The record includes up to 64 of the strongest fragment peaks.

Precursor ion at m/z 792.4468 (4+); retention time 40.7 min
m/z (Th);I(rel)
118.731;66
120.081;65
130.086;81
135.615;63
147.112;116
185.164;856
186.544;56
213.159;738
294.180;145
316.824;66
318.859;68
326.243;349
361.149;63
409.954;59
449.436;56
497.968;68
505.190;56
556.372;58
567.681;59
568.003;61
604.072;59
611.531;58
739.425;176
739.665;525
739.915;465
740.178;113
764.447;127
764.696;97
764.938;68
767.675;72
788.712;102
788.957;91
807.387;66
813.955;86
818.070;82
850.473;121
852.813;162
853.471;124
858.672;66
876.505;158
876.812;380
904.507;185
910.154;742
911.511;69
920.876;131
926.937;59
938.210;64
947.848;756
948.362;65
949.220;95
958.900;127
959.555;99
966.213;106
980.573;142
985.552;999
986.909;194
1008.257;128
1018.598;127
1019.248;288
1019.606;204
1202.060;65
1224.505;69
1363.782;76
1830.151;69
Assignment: LVIITAGARQQEGESRLNLVQRNVNIFK
Estimated probability: 0.90
Mods: none | Molecular formula: C138H236N44O41 | Calculated mass: 3165.7735 Da | Precursor mass error: -4.8 ppm | Explained intensity: 43% | Cleavages seen: 5 of 27 | From protein: L-lactate dehydrogenase A chain (LDHA, P00338) | Position in protein: 91-118 | Organism: Homo sapiens | Precursor neutral mass: 3165.758 Da | Residues whose order the peaks leave open: L1-V2, T5-I26
Identified fragments:
985.552	y26(3+)
185.164	a2
947.848	y25(3+)
910.154	y24(3+)
213.159	b2
326.243	b3
294.180	y2
147.112	y1
130.086	y1-NH3
120.081	imm. F

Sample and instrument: Sample source (organism): Homo sapiens. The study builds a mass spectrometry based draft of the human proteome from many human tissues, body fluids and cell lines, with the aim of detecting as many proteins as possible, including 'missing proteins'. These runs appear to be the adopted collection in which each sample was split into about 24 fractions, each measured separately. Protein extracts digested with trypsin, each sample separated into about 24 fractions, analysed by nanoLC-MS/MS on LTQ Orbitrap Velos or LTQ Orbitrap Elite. The protease here was trypsin. Ion dissociation was performed by HCD.